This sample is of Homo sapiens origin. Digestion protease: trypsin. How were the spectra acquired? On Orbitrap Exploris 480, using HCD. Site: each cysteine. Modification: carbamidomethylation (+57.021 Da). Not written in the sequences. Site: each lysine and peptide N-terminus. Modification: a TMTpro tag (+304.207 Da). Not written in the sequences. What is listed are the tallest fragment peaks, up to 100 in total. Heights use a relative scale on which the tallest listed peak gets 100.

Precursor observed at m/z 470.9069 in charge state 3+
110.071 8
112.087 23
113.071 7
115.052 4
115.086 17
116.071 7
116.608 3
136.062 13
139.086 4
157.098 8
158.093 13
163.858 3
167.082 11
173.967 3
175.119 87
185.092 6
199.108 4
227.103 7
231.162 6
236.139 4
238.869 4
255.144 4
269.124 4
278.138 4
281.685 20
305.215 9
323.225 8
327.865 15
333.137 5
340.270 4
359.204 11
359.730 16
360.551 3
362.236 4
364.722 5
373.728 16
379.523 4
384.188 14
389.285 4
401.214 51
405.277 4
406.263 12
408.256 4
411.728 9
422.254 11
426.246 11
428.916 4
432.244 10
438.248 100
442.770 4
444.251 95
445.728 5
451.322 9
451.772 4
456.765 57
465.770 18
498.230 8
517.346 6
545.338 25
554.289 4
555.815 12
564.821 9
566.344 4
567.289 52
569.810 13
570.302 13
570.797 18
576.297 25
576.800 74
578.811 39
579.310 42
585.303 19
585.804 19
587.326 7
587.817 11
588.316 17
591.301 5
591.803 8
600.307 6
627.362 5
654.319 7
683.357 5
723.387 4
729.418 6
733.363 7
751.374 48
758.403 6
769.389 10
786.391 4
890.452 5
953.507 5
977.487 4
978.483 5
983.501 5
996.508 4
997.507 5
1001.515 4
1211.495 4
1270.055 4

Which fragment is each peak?
175.119: y1+
401.214: y3+
333.137: y5++
406.263: b1+
281.685: b2++
373.728: b4++
422.254: b5++
158.093: y1-NH3+
384.188: y3-NH3+
567.289: y5-H3PO4+
654.319: y6-H3PO4+
751.374: y7-H3PO4+
545.338: b2-NH3+
729.418: b4-NH3+
364.722: b4-H2O++
456.765: b6-H3PO4++
569.810: b8-H3PO4++
438.248: prec-H3PO4+++
112.087: Imm-R-NH3
305.215: intact tag

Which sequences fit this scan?
TRPSPS[Phospho]PER
Chance of being right: 0.98